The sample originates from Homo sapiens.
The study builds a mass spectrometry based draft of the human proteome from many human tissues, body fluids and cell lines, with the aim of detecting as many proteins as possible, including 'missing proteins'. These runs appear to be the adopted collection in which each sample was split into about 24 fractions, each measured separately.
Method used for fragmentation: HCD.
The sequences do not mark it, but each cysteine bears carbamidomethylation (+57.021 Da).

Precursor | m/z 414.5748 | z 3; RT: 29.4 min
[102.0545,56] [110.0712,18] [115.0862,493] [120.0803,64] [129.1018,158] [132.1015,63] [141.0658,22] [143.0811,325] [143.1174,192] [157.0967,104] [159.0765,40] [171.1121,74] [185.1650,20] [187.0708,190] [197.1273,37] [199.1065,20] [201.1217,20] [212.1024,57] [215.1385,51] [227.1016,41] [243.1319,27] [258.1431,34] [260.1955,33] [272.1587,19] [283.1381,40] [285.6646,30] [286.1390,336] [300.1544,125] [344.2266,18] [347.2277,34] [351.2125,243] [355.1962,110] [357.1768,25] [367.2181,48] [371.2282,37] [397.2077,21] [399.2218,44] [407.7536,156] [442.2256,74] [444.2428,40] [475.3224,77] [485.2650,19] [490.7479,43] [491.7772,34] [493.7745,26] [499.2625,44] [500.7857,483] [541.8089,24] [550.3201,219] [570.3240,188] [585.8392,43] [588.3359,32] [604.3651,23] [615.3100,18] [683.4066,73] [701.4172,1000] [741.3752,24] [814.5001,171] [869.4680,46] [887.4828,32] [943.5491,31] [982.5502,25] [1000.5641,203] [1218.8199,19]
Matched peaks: y1 +L at 132.10, y2 +K at 260.20, y3 +S at 347.23, y4 +K at 475.32, y5 +E at 604.37, y6 +P at 701.42, y6²⁺ at 351.21, y7 +L at 814.50, y7²⁺ at 407.75, y8 +E at 943.55, y9 +G at 1000.56, y9²⁺ at 500.79, y10²⁺ +V at 550.32, y10³⁺ at 367.22, y11²⁺ +A at 585.84, b2 +AA at 143.08, y6-H2O at 683.41, y9-H2O at 982.55, y9-H2O²⁺ at 491.78, y10-NH3²⁺ at 541.81, a2 at 115.09, int(VG-CO) at 129.10, int(AV-CO) at 143.12, int(VG) at 157.10, int(GE-CO) at 159.08, int(AV) at 171.11, int(GE) at 187.07, int(PE-CO) at 199.11, int(EL-CO) at 215.14, int(PE) at 227.10, int(EL) at 243.13, int(EK) at 258.14, int(VGE) at 286.14, int(GEL) at 300.15, int(KSK) at 344.23, int(PEK) at 355.20, int(AVGE) at 357.18, int(GELP) at 397.21, int(VGEL) at 399.22, int(PEKS) at 442.23, int(PEKSK) at 570.32, E immonium at 102.05
Likeliest peptide: AAVGELPEKSKL [99%]
PTMs: none | Molecular formula: C55H96N14O18 | Monoisotopic mass: 1240.7027 Da | Precursor mass error: -0.1 ppm | Intensity explained: 89% | Backbone bonds with an ion: 11 of 11 | Measured neutral mass: 1240.703 Da | Order not fixed by the main ion series: none